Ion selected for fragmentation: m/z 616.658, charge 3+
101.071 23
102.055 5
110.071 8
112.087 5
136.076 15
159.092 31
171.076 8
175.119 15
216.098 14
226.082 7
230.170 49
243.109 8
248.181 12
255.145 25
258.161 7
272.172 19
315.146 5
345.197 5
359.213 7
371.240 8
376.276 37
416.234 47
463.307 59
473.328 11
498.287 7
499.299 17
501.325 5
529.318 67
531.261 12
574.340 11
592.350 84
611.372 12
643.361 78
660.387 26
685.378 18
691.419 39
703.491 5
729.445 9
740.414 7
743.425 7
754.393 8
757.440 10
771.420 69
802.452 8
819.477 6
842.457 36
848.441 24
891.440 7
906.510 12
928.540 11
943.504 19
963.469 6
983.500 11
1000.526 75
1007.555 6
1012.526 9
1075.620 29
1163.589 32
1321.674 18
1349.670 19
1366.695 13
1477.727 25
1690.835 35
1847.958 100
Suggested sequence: [+229.1629]-ERIEQDYWQVPR (confidence 99%)
Mods: a TMT 6/10/11-plex tag on the N-terminus
Formula: C80[13C]4H127N22[15N]O24
Matched intensity: 42%
Bond coverage: 10 of 11
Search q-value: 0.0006
Source protein: Guanylate-binding protein 6 (GBP6, Q6ZN66)
Position in protein: 440-451
Organism: Homo sapiens
Residues whose order the peaks leave open: I3-E4
Peaks accounted for:
precursor	1847.958
b6	1000.526
intact tag	230.170
b7	1163.589
W immonium	159.092
y2-NH3	255.145
b9	1477.727
y6	848.441
Q immonium	101.071
b8	1349.670
y2	272.172
y5	685.378
a8	1321.674
y4	499.299
y1	175.119
Y immonium	136.076
b3-NH3	611.372
b6-NH3	983.500
b4	757.440
a4	729.445
y3	371.240
b2++	258.161
b4-NH3	740.414
b1	359.213
b2-NH3	498.287
y7	963.469
E immonium	102.055
R-NH3 immonium	112.087

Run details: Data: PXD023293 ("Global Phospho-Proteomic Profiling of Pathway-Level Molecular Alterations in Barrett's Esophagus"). In terms of species, the sample is from Homo sapiens. The sample: material: esophageal biopsy; multiplexed: Barrett's esophagus, paired adjacent normal and non-Barrett's control biopsies. Proteins were digested with trypsin. MS/MS acquired on Q Exactive HF-X. Processing: isotope clusters collapsed and converted to charge 1; other peaks left as measured.